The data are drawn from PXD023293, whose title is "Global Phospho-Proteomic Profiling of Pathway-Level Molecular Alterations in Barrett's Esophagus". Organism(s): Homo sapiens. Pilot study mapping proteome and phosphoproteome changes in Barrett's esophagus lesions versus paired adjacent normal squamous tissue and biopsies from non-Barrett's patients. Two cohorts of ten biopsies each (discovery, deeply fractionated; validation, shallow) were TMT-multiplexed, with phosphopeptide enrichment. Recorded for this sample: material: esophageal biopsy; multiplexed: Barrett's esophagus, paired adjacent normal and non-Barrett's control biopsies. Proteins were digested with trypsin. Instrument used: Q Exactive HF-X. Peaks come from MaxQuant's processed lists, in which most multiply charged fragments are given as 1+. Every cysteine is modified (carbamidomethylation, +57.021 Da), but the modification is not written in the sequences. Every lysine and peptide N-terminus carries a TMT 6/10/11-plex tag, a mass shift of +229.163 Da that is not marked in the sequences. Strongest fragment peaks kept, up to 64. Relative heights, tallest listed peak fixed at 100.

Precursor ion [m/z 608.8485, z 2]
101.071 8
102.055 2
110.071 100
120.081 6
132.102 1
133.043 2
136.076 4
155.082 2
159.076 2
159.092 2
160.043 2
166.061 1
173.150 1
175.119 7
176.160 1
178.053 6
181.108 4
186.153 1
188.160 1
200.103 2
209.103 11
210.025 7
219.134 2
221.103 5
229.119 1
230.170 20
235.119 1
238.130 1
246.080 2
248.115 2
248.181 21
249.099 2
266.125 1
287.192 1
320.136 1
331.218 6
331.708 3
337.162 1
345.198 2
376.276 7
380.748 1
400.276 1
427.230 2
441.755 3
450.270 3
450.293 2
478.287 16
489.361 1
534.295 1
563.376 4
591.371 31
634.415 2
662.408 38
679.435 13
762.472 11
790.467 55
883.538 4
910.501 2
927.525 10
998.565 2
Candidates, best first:
  TFLAQHASL (99%)
Mods: only the fixed ones | Mass error: +0.8 ppm | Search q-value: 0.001 | Measured neutral mass: 1215.682 Da | Residues whose order the peaks leave open: none
Marked peaks: 132.10: y(1); 219.13: y(2); 427.23: y(4); 331.22: b(1); 478.29: b(2); 591.37: b(3); 662.41: b(4); 790.47: b(5); 927.53: b(6); 998.57: b(7); 910.50: b(6)-17; 534.30: b(8)-18^2; 450.29: a(2); 563.38: a(3); 634.42: a(4); 762.47: a(5); 159.08: internal AS; 181.11: internal HA-28; 200.10: internal AQ; 209.10: internal HA; 238.13: internal QH-28; 266.13: internal QH; 337.16: internal AQH; 101.07: Q immonium; 110.07: H immonium; 120.08: F immonium; 230.17: whole tag